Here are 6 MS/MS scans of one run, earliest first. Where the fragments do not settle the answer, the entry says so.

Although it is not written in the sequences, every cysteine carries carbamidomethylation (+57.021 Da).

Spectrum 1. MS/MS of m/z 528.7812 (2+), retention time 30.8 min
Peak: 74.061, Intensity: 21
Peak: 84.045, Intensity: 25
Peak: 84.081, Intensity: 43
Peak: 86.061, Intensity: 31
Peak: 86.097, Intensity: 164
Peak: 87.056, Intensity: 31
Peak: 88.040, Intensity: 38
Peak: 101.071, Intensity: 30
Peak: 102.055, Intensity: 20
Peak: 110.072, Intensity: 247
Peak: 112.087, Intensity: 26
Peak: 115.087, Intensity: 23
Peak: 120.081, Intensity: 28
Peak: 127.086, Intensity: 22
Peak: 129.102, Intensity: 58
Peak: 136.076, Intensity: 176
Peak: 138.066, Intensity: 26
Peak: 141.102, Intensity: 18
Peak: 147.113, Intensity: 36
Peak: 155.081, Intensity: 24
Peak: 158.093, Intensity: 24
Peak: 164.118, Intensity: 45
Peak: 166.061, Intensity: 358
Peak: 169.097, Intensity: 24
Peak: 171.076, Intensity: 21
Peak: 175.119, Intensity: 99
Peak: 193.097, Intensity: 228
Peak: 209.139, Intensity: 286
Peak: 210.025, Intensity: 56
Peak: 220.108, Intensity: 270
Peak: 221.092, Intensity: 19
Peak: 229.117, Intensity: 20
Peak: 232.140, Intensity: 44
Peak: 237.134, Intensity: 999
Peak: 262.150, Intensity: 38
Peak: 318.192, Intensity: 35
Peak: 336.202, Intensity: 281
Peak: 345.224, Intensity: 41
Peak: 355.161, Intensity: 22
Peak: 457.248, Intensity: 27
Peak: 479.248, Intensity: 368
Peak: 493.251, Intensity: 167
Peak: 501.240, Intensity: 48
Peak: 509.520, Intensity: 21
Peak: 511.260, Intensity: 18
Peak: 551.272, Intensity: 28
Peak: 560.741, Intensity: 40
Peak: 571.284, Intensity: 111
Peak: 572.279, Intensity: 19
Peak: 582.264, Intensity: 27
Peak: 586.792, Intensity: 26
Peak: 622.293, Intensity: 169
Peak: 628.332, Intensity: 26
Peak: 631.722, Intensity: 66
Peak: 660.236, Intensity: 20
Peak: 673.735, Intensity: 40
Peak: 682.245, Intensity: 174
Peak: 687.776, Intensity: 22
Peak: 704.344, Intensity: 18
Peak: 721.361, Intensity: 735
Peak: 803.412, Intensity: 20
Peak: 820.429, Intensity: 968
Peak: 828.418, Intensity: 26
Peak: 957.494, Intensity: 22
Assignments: 84.045 imm. E-18, 87.056 imm. N, 102.055 imm. E, 110.072 imm. H, 112.087 imm. R-17, 120.081 imm. F, 158.093 y1-17, 175.119 y1, 209.139 a2, 229.117 internal VE, 237.134 b2, 318.192 b3-18, 336.202 b3, 479.248 y8^2+, 493.251 y4, 622.293 y5, 721.361 y6, 820.429 y7, 957.494 y8
Rank 1: VHVVEGNFR
Reliability: 0.99

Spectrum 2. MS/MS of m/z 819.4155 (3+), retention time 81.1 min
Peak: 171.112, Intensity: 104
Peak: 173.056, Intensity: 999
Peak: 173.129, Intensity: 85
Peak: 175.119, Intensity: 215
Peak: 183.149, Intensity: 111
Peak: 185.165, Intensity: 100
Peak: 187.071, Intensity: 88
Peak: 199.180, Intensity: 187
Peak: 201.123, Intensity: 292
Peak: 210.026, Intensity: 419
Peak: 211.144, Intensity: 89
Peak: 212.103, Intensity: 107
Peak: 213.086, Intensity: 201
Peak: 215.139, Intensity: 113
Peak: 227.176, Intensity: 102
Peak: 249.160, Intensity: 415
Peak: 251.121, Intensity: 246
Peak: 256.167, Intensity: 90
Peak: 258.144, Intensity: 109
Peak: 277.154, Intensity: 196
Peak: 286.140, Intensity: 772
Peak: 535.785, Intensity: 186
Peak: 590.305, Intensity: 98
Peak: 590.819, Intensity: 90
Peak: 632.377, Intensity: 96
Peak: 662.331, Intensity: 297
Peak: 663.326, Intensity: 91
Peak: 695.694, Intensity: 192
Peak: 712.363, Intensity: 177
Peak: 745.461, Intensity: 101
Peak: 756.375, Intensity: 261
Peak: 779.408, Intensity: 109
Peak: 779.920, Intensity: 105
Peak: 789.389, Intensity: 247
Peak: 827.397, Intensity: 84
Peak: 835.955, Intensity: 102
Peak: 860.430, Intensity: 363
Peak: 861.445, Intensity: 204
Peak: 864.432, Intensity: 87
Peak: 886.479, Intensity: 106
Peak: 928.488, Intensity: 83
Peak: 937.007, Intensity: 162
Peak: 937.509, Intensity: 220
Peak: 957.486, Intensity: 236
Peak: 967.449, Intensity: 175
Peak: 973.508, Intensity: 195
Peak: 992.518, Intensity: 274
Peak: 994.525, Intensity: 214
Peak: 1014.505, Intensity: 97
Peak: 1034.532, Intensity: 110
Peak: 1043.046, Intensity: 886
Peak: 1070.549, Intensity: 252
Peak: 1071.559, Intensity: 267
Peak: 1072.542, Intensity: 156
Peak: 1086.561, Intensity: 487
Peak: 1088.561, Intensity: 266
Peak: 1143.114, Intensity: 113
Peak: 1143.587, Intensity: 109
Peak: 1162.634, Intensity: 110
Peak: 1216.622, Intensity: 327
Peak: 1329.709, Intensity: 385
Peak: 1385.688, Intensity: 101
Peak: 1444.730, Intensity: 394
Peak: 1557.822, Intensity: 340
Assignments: 535.785 y9-18^2+, 632.377 y5, 695.694 y18^3+, 745.461 y6, 779.408 y13^2+, 835.955 y14^2+, 886.479 y15^2+, 928.488 y16-17^2+, 937.007 y16^2+, 937.509 y16^2+ isotope, 957.486 y8-17, 994.525 y17^2+, 1034.532 y18-17^2+, 1043.046 y18^2+, 1070.549 y9-18, 1071.559 y9-17, 1086.561 y19^2+, 1088.561 y9, 1143.114 y20^2+, 1216.622 y10, 1329.709 y11, 1444.730 y12, 1557.822 y13
Rank 1: [+42.0106]-EISPDTTLLDLQNNDISELRK
Reliability: 0.90

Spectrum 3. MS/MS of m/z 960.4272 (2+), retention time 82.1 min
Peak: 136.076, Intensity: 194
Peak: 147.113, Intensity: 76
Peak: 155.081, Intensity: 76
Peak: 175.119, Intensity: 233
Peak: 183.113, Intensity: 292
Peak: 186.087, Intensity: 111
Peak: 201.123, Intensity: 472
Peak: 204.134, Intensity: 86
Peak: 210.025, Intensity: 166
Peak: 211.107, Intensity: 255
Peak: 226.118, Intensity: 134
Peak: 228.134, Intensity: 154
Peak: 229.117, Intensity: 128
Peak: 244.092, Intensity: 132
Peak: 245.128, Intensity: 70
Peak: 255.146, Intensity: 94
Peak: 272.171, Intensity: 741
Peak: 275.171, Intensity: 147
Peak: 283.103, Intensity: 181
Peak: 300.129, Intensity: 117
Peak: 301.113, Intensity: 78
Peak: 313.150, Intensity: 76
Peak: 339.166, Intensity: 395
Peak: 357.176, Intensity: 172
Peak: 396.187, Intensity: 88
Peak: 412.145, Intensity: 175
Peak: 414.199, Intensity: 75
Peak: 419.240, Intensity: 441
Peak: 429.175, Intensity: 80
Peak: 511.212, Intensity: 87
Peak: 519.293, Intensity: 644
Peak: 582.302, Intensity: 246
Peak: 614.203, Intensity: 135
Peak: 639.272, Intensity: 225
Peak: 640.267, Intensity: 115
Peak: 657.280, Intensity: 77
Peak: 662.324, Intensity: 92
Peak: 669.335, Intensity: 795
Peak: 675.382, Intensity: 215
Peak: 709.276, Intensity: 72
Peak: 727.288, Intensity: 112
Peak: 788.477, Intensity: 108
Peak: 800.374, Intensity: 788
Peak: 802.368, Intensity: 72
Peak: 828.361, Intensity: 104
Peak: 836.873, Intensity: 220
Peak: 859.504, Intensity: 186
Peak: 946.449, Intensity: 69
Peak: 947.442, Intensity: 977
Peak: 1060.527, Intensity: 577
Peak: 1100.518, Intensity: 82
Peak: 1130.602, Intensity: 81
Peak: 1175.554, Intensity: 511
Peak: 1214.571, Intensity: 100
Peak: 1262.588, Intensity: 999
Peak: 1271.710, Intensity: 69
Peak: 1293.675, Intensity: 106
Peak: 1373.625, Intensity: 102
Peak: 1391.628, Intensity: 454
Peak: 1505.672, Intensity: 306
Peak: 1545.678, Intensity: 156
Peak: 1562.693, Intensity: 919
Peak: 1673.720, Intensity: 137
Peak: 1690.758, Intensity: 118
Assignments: 136.076 imm. Y, 175.119 y1, 186.087 internal QG, 201.123 a2, 211.107 b2-18, 228.134 internal VQ, 229.117 b2, 244.092 internal NE, 245.128 internal FP, 255.146 y2-17, 272.171 y2, 283.103 internal GNE-18, 300.129 internal QGN, 301.113 internal GNE, 339.166 b3-18, 357.176 b3, 396.187 b4-18, 414.199 b4, 419.240 y3, 429.175 internal QGNE, 511.212 b5-17, 582.302 y4, 639.272 b6-18, 657.280 b6, 669.335 y5, 727.288 b7-17, 800.374 y6, 836.873 y14-18^2+, 947.442 y7, 1060.527 y8, 1175.554 y9, 1262.588 y10, 1373.625 y11-18, 1391.628 y11, 1505.672 y12, 1545.678 y13-17, 1562.693 y13, 1673.720 y14-17, 1690.758 y14
Rank 1: EVQGNESDLFMSYFPR isolated at M+1
Reliability: 0.90

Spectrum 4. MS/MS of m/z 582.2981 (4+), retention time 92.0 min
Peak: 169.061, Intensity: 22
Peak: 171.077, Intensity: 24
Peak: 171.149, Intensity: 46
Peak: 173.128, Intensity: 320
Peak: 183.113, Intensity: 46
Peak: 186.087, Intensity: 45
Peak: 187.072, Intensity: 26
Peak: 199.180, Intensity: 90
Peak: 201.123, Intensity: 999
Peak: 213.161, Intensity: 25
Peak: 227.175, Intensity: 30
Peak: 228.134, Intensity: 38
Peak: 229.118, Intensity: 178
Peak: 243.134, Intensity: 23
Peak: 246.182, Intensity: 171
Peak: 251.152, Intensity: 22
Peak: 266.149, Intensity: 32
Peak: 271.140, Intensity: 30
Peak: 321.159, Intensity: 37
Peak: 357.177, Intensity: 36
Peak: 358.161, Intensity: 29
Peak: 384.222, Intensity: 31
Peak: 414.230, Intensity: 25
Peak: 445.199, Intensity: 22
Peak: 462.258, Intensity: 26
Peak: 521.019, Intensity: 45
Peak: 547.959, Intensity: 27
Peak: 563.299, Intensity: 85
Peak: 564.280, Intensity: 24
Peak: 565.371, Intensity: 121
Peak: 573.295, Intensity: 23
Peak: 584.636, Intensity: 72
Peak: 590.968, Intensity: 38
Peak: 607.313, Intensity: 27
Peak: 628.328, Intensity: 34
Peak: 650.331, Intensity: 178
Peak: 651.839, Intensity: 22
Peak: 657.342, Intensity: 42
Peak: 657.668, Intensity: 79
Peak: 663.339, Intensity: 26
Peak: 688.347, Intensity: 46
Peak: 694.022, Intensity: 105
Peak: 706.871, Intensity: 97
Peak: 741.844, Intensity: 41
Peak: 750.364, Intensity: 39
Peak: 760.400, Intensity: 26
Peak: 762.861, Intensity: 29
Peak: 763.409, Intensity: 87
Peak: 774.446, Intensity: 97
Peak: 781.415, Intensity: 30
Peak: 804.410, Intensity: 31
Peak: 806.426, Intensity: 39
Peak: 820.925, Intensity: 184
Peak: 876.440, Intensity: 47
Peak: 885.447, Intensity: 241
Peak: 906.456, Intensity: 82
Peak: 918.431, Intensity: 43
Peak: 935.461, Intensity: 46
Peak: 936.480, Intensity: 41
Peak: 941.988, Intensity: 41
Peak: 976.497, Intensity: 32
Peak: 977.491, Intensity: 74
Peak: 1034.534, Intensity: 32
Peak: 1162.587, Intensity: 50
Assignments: 199.180 internal IL-28, 201.123 a2, 227.175 internal IL, 228.134 internal QV, 229.118 b2, 243.134 internal LE, 246.182 y2, 251.152 internal LH, 357.177 b3, 358.161 internal LED, 462.258 y4, 563.299 y5, 573.295 y10-17^2+, 628.328 y16^3+, 650.331 y11^2+, 657.342 y17^3+, 706.871 y12^2+, 763.409 y13^2+, 806.426 y7, 820.925 y14^2+, 876.440 y15-18^2+, 885.447 y15^2+, 918.431 y8-17, 935.461 y8, 941.988 y16^2+, 976.497 b17^2+, 1034.534 y9, 1162.587 y10
Rank 1: DLQSLEDILHQVEN[+0.9840]KTSEVK
Reliability: 0.99

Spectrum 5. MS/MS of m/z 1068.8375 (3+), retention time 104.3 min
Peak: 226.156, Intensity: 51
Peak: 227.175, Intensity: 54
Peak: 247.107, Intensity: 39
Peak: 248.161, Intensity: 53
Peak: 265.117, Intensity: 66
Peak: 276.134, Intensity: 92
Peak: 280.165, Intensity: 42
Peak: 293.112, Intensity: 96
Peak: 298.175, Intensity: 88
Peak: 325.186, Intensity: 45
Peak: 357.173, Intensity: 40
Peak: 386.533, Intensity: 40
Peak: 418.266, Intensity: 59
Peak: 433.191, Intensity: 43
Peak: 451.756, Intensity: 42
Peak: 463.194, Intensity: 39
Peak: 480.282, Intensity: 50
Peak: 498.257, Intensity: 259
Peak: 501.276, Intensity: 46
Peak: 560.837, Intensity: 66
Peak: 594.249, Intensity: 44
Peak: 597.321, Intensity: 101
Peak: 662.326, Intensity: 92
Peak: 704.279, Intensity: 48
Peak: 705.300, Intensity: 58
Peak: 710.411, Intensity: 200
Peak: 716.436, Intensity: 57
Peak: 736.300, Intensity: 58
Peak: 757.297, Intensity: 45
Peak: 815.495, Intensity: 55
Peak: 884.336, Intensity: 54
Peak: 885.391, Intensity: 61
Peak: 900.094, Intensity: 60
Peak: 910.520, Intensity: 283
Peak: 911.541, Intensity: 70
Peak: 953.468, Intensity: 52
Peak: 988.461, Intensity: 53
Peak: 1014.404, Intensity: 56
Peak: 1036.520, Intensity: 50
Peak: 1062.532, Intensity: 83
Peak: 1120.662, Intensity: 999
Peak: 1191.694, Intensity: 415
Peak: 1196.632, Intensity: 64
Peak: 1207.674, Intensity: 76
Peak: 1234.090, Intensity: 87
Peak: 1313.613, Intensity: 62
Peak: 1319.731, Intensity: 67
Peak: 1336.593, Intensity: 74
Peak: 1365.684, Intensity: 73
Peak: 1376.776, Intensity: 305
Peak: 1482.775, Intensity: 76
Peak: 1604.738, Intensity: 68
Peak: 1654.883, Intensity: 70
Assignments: 227.175 internal LL, 248.161 y2, 265.117 a2, 276.134 internal QF, 280.165 internal PLS-18, 293.112 b2, 298.175 internal PLS, 463.194 internal NYGQ, 498.257 y4, 560.837 y10^2+, 597.321 y5, 710.411 y6, 736.300 b6-17, 910.520 y8, 1120.662 y10, 1191.694 y11, 1319.731 y12, 1376.776 y13
Rank 1: EYANQFMWEYSTNYGQAPLSLLVSYTK isolated at M+1
Reliability: 0.80
Close rivals: EYAN[+0.9840]QFMWEYSTNYGQAPLSLLVSYTK (0.05)
The extra dalton could be deamidation or an isotope peak.

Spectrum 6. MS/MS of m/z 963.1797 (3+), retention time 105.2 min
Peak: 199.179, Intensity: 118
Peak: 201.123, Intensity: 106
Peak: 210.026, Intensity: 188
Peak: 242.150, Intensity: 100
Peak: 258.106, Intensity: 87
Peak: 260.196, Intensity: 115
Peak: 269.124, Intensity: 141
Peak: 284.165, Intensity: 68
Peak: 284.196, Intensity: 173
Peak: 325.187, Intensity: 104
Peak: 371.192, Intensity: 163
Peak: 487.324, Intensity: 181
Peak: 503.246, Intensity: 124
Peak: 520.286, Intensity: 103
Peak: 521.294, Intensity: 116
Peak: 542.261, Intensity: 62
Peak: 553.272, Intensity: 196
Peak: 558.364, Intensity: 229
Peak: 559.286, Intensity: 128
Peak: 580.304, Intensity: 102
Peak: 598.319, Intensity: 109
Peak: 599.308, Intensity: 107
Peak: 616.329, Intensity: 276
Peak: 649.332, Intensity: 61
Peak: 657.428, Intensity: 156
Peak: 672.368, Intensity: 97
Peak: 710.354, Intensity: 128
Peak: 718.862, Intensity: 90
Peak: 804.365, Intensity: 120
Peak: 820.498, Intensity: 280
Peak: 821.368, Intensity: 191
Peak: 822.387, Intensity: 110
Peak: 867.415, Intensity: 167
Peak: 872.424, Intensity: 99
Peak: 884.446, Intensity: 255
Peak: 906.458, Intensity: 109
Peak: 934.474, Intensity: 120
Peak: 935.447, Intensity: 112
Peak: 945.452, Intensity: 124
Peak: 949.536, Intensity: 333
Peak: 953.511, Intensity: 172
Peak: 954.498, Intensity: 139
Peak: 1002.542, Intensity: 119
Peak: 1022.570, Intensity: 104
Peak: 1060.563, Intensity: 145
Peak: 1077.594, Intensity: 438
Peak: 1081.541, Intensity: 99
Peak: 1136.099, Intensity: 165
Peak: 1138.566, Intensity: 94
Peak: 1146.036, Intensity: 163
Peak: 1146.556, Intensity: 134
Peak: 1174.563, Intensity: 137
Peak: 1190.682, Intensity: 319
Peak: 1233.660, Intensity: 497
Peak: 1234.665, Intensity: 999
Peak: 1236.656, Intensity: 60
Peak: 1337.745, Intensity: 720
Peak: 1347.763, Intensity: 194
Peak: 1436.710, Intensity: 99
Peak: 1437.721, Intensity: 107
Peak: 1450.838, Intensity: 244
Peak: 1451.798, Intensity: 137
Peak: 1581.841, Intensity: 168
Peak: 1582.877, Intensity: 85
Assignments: 201.123 b2, 242.150 internal QI, 258.106 internal QE, 260.196 y2, 269.124 internal NPG, 325.187 internal LNP, 371.192 b4-18, 487.324 y4, 553.272 internal PVNNQ, 558.364 y5, 598.319 b6-18, 599.308 b6-17, 616.329 b6, 657.428 y6, 820.498 y7, 867.415 b9-17, 884.446 b9, 949.536 y8, 1060.563 y9-17, 1077.594 y9, 1136.099 y20^2+, 1190.682 y10, 1337.745 y11, 1436.710 b14, 1437.721 b14 isotope, 1450.838 y12
Rank 1: ISTSLNPGNPVNNQIFLQEYVANLLK isolated at M+1
Reliability: 0.90

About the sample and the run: The sample originates from Homo sapiens. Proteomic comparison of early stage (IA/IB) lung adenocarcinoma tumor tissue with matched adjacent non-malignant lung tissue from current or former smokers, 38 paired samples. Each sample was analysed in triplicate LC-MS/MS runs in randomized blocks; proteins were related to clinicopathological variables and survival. Proteins were cut into peptides with trypsin. The method of fragmentation was HCD.